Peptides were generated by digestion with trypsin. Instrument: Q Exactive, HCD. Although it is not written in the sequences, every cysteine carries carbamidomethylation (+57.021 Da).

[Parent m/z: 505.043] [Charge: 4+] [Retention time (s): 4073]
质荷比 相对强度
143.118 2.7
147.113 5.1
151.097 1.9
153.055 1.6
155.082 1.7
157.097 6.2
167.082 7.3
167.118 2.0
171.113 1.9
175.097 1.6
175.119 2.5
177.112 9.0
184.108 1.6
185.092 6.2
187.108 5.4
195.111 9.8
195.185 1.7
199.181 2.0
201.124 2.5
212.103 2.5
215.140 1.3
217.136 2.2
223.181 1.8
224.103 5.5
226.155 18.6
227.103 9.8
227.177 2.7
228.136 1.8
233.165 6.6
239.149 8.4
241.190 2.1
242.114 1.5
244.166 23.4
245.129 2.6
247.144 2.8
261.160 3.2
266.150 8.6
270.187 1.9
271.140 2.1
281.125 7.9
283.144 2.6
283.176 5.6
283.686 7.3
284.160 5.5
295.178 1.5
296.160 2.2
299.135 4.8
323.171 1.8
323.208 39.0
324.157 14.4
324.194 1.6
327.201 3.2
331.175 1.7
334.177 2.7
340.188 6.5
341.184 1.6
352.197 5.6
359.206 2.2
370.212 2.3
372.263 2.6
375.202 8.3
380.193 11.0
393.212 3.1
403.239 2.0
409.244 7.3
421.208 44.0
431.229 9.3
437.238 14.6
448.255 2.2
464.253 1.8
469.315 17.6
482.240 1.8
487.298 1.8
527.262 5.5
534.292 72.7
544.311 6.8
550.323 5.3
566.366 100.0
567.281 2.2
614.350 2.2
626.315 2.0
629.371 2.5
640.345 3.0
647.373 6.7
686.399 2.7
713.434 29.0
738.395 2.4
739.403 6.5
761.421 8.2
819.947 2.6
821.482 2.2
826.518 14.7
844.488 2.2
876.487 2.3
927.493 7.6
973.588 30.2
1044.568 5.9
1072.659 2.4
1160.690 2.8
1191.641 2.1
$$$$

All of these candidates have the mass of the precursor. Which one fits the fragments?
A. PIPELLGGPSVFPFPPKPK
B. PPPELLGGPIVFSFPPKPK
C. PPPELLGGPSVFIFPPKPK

Which one? C, PPPELLGGPSVFIFPPKPK.

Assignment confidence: near certain
Peak annotations:
mz,ion
147.113,y1
244.166,y2
372.263,y3
469.315,y4
566.366,y5
283.686,y5²⁺
713.434,y6
826.518,y7
973.588,y8
487.298,y8²⁺
1072.659,y9
195.111,b2
421.208,b4
534.292,b5
647.373,b6
761.421,b8
1044.568,b11
1191.641,b12
226.155,y2-H2O
629.371,b6-H2O
927.493,b10-H2O
167.118,a2
393.212,a4
143.118,internal-LG-CO
155.082,internal-GP
157.097,internal-PS-CO
167.082,internal-PS-H2O
171.113,internal-LG
185.092,internal-PS
187.108,internal-SV
199.181,internal-LL-CO
212.103,internal-GGP
217.136,internal-FP-CO
224.103,internal-GPS-H2O
227.103,internal-PE
227.177,internal-LL
228.136,internal-LGG
233.165,internal-FI-CO
242.114,internal-GPS
245.129,internal-FP
247.144,internal-VF
261.160,internal-FI
266.150,internal-PSV-H2O
284.160,internal-PSV
299.135,internal-GGPS
323.208,internal-PPK
324.157,internal-PPE
334.177,internal-SVF
340.188,internal-PEL
341.184,internal-GPSV
431.229,internal-PSVF
437.238,internal-PPEL
544.311,internal-PSVFI
550.323,internal-PPELL